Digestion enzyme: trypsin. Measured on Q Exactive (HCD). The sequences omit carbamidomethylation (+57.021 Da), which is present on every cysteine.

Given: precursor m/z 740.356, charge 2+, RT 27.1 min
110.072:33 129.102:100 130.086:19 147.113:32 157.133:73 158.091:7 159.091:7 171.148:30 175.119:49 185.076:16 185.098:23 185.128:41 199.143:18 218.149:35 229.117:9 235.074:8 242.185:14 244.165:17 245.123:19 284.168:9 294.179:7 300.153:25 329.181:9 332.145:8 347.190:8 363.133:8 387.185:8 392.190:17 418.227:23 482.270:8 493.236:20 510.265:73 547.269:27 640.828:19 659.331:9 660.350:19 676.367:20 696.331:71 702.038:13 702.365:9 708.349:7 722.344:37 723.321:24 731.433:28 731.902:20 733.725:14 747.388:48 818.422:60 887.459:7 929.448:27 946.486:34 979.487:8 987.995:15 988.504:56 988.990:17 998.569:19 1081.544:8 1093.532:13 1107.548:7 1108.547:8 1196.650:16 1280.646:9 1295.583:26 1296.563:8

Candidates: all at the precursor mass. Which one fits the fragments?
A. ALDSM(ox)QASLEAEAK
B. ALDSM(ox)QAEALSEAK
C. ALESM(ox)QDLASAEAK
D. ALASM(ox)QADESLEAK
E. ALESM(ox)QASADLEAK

A - ALDSM(ox)QASLEAEAK.

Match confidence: 99%
Interpreted peaks: 129.102 y1-H2O; 157.133 a2; 696.331 y13-NH3^2+; 818.422 y8; 747.388 y7; 185.128 b2; 218.149 y2; 946.486 y9; 147.113 y1; 547.269 y5; 929.448 y9-NH3; 1295.583 y12; 300.153 b3; 418.227 y4; 660.350 y6; 130.086 y1-NH3; 1093.532 y10; 229.117 internal-LD; 329.181 y3-H2O; 387.185 b4; 347.190 y3; 363.133 internal-SM(ox)Q; 235.074 internal-SM(ox); 708.349 precursor-CH4SO^2+